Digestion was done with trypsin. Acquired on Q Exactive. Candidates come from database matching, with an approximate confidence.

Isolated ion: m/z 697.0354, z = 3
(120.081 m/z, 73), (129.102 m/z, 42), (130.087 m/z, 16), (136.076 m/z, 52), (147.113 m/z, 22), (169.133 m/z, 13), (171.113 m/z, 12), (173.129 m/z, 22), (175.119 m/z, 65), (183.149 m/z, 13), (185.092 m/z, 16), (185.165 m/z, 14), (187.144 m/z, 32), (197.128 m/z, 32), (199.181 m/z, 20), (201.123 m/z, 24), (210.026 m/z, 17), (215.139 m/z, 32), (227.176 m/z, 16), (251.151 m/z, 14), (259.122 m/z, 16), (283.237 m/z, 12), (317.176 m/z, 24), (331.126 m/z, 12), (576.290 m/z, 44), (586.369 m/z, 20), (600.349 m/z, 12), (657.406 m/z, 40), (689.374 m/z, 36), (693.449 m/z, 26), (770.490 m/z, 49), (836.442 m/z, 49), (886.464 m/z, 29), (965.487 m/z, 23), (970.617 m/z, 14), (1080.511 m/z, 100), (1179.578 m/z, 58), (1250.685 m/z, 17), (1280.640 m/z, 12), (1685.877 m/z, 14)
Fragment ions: 175.119 y1, 331.126 b3, 586.369 y5, 657.406 y6, 770.490 y7
Candidates:
1) TNDLAGDGTTTATVLAQAIVR picked at isotope +1 (moderate)